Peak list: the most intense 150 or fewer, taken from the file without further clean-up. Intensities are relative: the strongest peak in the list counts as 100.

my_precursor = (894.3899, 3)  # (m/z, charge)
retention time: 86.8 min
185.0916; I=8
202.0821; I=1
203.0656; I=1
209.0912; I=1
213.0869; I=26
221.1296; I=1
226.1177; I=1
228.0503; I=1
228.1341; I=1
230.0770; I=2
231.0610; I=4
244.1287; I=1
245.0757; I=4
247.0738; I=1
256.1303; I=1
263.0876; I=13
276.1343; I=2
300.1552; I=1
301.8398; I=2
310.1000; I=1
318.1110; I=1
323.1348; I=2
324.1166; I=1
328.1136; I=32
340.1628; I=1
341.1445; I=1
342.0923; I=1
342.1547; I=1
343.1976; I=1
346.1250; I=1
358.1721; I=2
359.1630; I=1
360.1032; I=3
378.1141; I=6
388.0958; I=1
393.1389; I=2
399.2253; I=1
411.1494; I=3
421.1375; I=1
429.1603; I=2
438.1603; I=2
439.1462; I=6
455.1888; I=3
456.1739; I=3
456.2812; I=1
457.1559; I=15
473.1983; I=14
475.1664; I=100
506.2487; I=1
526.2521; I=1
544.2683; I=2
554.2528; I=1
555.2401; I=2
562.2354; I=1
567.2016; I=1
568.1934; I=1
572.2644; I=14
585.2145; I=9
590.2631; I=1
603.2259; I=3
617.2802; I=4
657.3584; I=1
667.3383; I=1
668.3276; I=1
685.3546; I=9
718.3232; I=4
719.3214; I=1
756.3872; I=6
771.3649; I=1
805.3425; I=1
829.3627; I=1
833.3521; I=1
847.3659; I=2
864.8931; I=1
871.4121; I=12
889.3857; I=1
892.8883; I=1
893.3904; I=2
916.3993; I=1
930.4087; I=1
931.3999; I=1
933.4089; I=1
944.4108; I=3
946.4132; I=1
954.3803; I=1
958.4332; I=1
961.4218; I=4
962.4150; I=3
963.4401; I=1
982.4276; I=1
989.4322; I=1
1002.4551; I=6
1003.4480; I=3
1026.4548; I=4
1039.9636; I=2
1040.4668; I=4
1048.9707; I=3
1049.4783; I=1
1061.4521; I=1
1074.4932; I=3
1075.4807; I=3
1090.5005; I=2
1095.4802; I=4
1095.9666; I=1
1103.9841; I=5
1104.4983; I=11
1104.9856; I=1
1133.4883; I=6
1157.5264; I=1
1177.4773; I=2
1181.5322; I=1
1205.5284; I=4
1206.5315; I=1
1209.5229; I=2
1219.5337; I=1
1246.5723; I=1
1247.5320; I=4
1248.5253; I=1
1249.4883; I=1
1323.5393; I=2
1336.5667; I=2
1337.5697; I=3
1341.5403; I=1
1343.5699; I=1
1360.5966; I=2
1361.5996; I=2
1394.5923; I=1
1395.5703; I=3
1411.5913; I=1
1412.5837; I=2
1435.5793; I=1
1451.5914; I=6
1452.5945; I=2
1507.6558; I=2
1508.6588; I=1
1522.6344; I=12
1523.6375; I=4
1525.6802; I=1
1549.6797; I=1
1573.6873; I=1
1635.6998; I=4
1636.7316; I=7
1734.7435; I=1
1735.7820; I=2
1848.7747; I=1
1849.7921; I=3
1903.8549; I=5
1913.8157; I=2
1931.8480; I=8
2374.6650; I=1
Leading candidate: NDKDVLADMMLNETHGFFQPDDE
Confidence in the match: confident
Modified residues: none | Chemical formula: C114H169N29O42S2 | Calculated monoisotopic mass: 2680.1421 Da | Precursor mass error: +2.1 ppm | Bond coverage: 16 of 22 | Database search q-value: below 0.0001 | Neutral mass: 2680.148 Da
Assignments: 185.0916: internal PD-CO, 202.0821: a2, 203.0656: internal DD-CO, 213.0869: internal PD, 226.1177: internal QP, 228.1341: internal LN, 230.0770: b2, 231.0610: internal DD, 244.1287: internal DK, 245.0757: y2-H2O, 247.0738: internal DM, 263.0876: y2, 276.1343: internal FQ, 300.1552: internal LAD, 318.1110: internal ADM, 328.1136: internal PDD, 340.1628: b3-H2O, 341.1445: b3-NH3, 342.1547: internal HGF, 343.1976: internal KDV, 358.1721: b3, 360.1032: y3-H2O, 378.1141: y3, 399.2253: internal DVLA, 455.1888: b4-H2O, 456.1739: b4-NH3, 456.2812: internal KDVL, 457.1559: y4-H2O, 473.1983: b4, 475.1664: y4, 544.2683: a5, 554.2528: b5-H2O, 555.2401: b5-NH3, 572.2644: b5, 585.2145: y5-H2O, 603.2259: y5, 657.3584: a6, 667.3383: b6-H2O, 668.3276: b6-NH3, 685.3546: b6, 756.3872: b7, 871.4121: b8, 954.3803: y8, 1002.4551: b9, 1039.9636: b18^2, 1095.4802: b19-NH3^2, 1095.9666: y19-H2O^2, 1103.9841: b19^2, 1133.4883: b10, 1246.5723: b11, 1435.5793: y12, 1573.6873: b14-NH3, 1903.8549: a17, 1931.8480: b17

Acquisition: Derived from Sordaria macrospora. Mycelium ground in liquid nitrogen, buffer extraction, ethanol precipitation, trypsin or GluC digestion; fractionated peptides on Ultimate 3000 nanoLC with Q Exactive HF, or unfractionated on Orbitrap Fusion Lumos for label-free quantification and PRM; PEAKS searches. Conditions of this sample: strain: R19027 (wild type); genotype: wild type; genome: PRJNA391581; material: mycelium; time: 7 days; medium: BMM liquid medium; method: trypsin digestion, pH 8. Digestion protease: trypsin.